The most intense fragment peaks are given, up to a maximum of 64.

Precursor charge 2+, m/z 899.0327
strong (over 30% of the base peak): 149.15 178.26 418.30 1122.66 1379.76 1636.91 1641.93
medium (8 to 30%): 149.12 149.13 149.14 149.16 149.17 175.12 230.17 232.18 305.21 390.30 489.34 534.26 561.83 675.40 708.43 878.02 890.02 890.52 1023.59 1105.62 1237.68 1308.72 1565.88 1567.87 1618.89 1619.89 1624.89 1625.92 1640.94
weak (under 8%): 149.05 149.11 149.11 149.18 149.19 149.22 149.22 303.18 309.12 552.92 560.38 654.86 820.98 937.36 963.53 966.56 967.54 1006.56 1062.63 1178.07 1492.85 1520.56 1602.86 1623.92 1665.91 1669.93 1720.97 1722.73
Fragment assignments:
y1+: 175.12
y2+: 303.18
tag ion: 305.21
a1+: 390.30
b1+: 418.30
b2+: 489.34
y5+: 534.26
b3+: 560.38
y8++: 561.83
y10++: 654.86
b4+: 675.40
precursor-H2O++: 890.02
precursor-NH3++: 890.52
y6+: 966.56
y7-NH3+: 1006.56
y7+: 1023.59
y8-NH3+: 1105.62
y8+: 1122.66
y9+: 1237.68
y10+: 1308.72
y11+: 1379.76
Best match: [TMTpro]-LAADVGK[TMTpro]GSSQR
Conf.: confident, 99%
Alternatives: none close
Mass error: +6.0 ppm | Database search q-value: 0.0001 | Observed mass: 1796.051 Da | Order taken from the database: G8-S10

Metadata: In terms of species, the sample is from Mus musculus. Sample details: material: heart. Proteins were proteolysed with trypsin. Mass spectrometer Orbitrap Fusion Lumos, fragmentation HCD.